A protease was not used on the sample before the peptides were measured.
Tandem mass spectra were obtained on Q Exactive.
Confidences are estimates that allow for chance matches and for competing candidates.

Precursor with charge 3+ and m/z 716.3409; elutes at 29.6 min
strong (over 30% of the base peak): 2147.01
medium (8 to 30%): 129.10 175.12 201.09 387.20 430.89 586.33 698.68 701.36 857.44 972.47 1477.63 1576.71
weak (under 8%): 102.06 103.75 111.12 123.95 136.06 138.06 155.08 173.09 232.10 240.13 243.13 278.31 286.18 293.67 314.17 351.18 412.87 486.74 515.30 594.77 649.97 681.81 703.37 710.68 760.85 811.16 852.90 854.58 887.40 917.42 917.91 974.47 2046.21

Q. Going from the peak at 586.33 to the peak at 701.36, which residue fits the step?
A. The gap equals 115.03 and corresponds to aspartate (D), which has a residue mass of 115.03.

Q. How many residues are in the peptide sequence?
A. The peptide has 20 residues.

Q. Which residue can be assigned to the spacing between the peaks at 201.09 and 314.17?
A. The residue matching the gap of 113.08 is leucine or isoleucine (L/I), residue mass 113.08.

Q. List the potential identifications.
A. AELEKVDSSSEDGVDAKPDR
Confidence: 0.99
Alternatives: -

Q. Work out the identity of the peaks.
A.
m/z 175.12: y1
m/z 387.20: y3
m/z 515.30: y4
m/z 586.33: y5
m/z 293.67: y5²⁺
m/z 701.36: y6
m/z 351.18: y6²⁺
m/z 857.44: y8
m/z 972.47: y9
m/z 486.74: y9²⁺
m/z 594.77: y11²⁺
m/z 681.81: y13²⁺
m/z 1477.63: y14
m/z 1576.71: y15
m/z 852.90: y16²⁺
m/z 917.42: y17²⁺
m/z 201.09: b2
m/z 314.17: b3
m/z 173.09: a2
m/z 286.18: a3
m/z 710.68: parent-NH3³⁺
m/z 2147.01: parent
m/z 243.13: internal EL
m/z 102.06: imm(E)

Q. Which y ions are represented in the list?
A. y1, y3, y4, y5, y6, y8, y9, y11, y13, y14, y15, y16 and y17.